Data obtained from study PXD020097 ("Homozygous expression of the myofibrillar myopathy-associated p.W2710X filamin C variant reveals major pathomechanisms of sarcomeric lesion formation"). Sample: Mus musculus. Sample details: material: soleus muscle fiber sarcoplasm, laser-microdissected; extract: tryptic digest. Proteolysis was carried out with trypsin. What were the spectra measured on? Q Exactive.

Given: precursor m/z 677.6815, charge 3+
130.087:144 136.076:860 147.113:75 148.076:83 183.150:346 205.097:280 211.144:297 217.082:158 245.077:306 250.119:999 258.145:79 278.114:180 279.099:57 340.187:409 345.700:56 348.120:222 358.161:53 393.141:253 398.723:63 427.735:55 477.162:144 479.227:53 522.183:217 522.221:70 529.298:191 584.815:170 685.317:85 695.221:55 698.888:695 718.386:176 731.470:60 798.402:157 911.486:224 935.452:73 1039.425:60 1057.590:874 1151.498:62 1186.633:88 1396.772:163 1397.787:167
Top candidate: (cam)-GYDEIPLEPNDKTEILK
Certainty: leaning
Neutral mass: 2030.023 Da
Ions assigned: 147.113 (y1); 731.470 (y6); 1057.590 (y9); 529.298 (y9^2); 1186.633 (y10); 1396.772 (y12); 698.888 (y12^2); 278.114 (b2); 393.141 (b3); 522.183 (b4); 130.087 (y1-NH3); 584.815 (y10-H2O^2); 250.119 (a2); 183.150 (internal IP-CO); 211.144 (internal IP); 217.082 (internal DE-CO); 245.077 (internal DE); 279.099 (internal YD); 340.187 (internal EIP); 358.161 (internal DEI); 685.317 (internal PNDKTE); 136.076 (imm. Y); 1397.787 (y12 M+1)